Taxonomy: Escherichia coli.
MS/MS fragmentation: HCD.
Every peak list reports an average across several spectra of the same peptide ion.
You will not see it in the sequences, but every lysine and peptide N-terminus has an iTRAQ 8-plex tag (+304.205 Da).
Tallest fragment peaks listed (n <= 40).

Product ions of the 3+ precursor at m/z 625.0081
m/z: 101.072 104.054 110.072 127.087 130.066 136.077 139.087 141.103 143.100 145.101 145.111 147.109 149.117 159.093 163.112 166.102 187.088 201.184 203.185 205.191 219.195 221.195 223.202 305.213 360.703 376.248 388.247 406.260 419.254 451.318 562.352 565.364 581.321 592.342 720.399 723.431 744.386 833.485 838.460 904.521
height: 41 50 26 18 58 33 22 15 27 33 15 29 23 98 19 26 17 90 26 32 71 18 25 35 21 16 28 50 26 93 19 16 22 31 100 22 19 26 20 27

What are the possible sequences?
TWQIAMDGSQK
Confidence in the match: confident, 99%

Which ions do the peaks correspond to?
imm. Q 101.07, imm. M 104.05, imm. W 159.09, whole tag 305.21, b1 406.26, y1 451.32, y2-NH3 562.35, b2 592.34, b3 720.40, y4 723.43, b4 833.49, y5 838.46, b5 904.52

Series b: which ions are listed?
b1, b2, b3, b4 and b5.

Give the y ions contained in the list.
y1, y4 and y5.